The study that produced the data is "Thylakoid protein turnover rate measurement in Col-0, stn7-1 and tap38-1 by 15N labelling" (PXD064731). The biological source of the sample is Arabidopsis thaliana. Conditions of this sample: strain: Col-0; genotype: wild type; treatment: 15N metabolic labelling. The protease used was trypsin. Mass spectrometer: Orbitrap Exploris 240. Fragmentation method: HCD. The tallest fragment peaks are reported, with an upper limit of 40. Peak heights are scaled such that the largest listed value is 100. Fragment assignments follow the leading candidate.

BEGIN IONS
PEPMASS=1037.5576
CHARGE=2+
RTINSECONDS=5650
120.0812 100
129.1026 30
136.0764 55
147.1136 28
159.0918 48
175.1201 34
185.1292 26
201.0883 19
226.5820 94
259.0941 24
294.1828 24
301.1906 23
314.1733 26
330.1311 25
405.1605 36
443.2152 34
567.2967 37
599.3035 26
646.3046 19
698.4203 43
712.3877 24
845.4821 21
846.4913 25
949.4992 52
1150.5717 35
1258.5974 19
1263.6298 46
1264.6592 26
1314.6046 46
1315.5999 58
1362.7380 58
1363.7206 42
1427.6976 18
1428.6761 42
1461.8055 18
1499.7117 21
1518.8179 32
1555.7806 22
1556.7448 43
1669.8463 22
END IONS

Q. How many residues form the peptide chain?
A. It contains 18 residues.

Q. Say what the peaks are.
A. 147.1136 -> y1 +K, 294.1828 -> y2 +F, 567.2967 -> y4 +SW, 949.4992 -> y7 +PWV, 1150.5717 -> y9 +SN, 1362.7380 -> y11 +VI, 1461.8055 -> y12 +V, 1518.8179 -> y13 +G, 185.1292 -> b2 +LA, 314.1733 -> b3 +E, 443.2152 -> b4 +E, 712.3877 -> b7 +LGV, 129.1026 -> y1-H2O, 201.0883 -> int. AE, 259.0941 -> int. EE, 330.1311 -> int. AEE, 120.0812 -> imm(F), 159.0918 -> imm(W)

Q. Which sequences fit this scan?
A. LAEELGVVISNPWVSWFK (confidence 99%)

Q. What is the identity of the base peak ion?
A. Ion: imm(F). m/z: 120.0812. Corresponds to the immonium ion of phenylalanine.

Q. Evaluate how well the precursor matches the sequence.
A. Against the calculated m/z of 1037.5540, the error is +3.4 ppm.

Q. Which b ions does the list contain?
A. b2, b3, b4 and b7.

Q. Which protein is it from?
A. Dicarboxylate transporter 2.1, chloroplastic (DIT2-1, Q9FMF7), residues 293 to 310; the same sequence is also encoded elsewhere (other genes: 2).